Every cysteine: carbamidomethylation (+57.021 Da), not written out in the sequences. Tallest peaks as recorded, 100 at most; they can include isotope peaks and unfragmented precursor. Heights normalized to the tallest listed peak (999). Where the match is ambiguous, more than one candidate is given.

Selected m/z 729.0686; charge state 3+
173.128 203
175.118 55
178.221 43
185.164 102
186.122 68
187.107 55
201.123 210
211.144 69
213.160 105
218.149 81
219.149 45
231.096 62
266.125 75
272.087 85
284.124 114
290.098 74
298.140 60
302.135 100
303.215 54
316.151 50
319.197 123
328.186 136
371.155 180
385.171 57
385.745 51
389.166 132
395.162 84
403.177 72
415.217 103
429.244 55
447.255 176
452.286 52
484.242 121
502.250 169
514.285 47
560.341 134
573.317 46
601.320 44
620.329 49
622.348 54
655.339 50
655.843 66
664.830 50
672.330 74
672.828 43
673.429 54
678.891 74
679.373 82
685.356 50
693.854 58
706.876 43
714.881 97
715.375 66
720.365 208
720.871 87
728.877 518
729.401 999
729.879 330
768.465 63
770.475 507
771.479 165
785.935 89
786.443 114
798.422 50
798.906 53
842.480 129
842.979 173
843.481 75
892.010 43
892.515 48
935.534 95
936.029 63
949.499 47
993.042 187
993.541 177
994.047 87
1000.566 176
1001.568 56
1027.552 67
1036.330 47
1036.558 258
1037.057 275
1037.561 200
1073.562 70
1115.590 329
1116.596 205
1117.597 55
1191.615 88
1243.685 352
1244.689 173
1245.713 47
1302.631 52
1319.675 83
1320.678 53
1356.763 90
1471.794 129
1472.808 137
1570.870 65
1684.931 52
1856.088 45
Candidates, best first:
- ISDSVLVDIKDTEPLIQTAK - 0.99
Theoretical neutral mass: 2184.1889 Da
Precursor mass error: -2.3 ppm
Share of listed intensity explained: 63%
Bonds covered: 17 of 19
Residues the ladder does not order: T12-E13, A19-K20
Explained peaks: a2 (173.128), int. VL-CO (185.164), int. SV (187.107), b2 (201.123), int. PL (211.144), int. VL (213.160), y2 (218.149), int. TE (231.096), int. SDS-H2O (272.087), int. DSV-H2O (284.124), int. SDS (290.098), b3-H2O (298.140), int. DSV (302.135), b3 (316.151), y3 (319.197), int. LVD (328.186), b4-H2O (385.171), y7²⁺ (385.745), int. SDSV (389.166), b4 (403.177), int. DSVL (415.217), y4-H2O (429.244), y4 (447.255), int. PLIQ (452.286), b5-H2O (484.242), b5 (502.250), y5 (560.341), y11²⁺ (622.348), y6 (673.429), y12²⁺ (678.891), y7 (770.475), y7 isotope (771.479), y14²⁺ (785.935), y14²⁺ isotope (786.443), y15²⁺ (842.480), y15²⁺ isotope (842.979), y15²⁺ 2nd isotope (843.481), y16²⁺ (892.010), y16²⁺ isotope (892.515), y17²⁺ (935.534), y17²⁺ isotope (936.029), y18²⁺ (993.042), y18²⁺ isotope (993.541), y18²⁺ 2nd isotope (994.047), y9 (1000.566), y9 isotope (1001.568), y19-H2O²⁺ (1027.552), y19²⁺ (1036.558), y19²⁺ isotope (1037.057), y19²⁺ 2nd isotope (1037.561), y10 (1115.590), y10 isotope (1116.596), y10 2nd isotope (1117.597), y11 (1243.685), y11 isotope (1244.689), y12 (1356.763), y13 (1471.794), y13 isotope (1472.808), y14 (1570.870)

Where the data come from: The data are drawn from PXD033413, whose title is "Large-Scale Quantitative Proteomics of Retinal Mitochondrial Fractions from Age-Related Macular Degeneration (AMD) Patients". Source species: Homo sapiens. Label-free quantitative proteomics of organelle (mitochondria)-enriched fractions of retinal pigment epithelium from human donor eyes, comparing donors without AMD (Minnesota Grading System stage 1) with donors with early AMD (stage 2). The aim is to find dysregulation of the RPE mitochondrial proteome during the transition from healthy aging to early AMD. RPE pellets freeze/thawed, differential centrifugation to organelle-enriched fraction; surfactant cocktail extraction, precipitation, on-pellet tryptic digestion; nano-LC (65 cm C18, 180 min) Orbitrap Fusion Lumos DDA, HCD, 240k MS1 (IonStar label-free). Experimental condition: material: retinal pigment epithelium, organelle-enriched fraction; clinical group: no AMD (Minnesota Grading System stage 1). Proteins were proteolysed with trypsin. Spectra from Orbitrap Fusion Lumos.